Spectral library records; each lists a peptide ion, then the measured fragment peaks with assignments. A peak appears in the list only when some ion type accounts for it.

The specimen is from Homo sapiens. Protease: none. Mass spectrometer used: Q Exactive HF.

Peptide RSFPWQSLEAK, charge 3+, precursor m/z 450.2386
101.071 13 imm. Q
102.055 5 imm. E
120.081 19 imm. F
129.102 29 y(1)-H2O
130.086 10 y(1)-NH3
147.113 18 y(1)
159.091 16 imm. W
200.139 5 y(2)-H2O
201.122 10 y(2)-NH3
218.150 26 y(2)
243.133 4 internal-LE
244.140 8 b(2)
284.136 5 internal-PW
329.181 17 y(3)-H2O
330.162 5 y(3)-NH3
337.674 4 b(5)++
347.191 7 y(3)
363.213 21 a(3)
391.208 100 b(3)
460.276 6 y(4)
488.260 7 b(4)
547.308 21 y(5)
646.345 14 a(5)
658.341 11 y(6)-NH3
674.339 11 b(5)
675.360 11 y(6)
Conf.: near certain, 99%